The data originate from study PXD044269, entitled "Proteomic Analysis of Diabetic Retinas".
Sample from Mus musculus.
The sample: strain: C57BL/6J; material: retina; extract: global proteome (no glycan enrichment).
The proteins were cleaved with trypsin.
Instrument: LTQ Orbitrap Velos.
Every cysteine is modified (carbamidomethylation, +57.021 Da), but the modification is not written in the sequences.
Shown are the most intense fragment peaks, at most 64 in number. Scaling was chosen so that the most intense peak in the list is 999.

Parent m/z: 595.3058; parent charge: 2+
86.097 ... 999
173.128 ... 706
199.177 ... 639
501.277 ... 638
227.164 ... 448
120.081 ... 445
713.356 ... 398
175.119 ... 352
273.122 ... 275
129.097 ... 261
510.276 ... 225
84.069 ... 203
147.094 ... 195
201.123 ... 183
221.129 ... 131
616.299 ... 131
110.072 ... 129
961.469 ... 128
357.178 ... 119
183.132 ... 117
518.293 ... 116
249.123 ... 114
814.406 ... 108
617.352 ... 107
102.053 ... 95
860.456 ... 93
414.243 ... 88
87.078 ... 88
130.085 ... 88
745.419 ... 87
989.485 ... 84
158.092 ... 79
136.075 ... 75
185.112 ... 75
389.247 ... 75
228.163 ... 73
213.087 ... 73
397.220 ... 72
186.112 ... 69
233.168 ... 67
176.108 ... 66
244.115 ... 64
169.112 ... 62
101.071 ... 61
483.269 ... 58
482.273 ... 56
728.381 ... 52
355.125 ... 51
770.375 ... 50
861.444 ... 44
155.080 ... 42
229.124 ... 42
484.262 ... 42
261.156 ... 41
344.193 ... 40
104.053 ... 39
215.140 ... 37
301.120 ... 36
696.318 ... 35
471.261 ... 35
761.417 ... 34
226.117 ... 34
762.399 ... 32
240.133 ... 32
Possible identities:
* SLEDQVETLR: almost certain
Precursor error: -1.3 ppm
Intensity explained: 33%
Backbone bonds with an ion: 7 of 9
Source protein: Glucosidase 2 subunit beta (Prkcsh, O08795)
Species: Mus musculus
Precursor neutral mass: 1188.597 Da
Ion assignments:
L/I immonium 86.097
Q immonium 101.071
y1-NH3 158.092
a2 173.128
y1 175.119
b2 201.123
QVE internal 357.178
y3 389.247
y4 518.293
y5 617.352
y6-NH3 728.381
y6 745.419
y7 860.456
y8 989.485
Likely co-fragmented peptide: ILFTPDSPAAR/2 at m/z 594.33, with y4 414.243, y5 501.277, y6 616.299, y7 713.356, y8 814.406, y9 961.469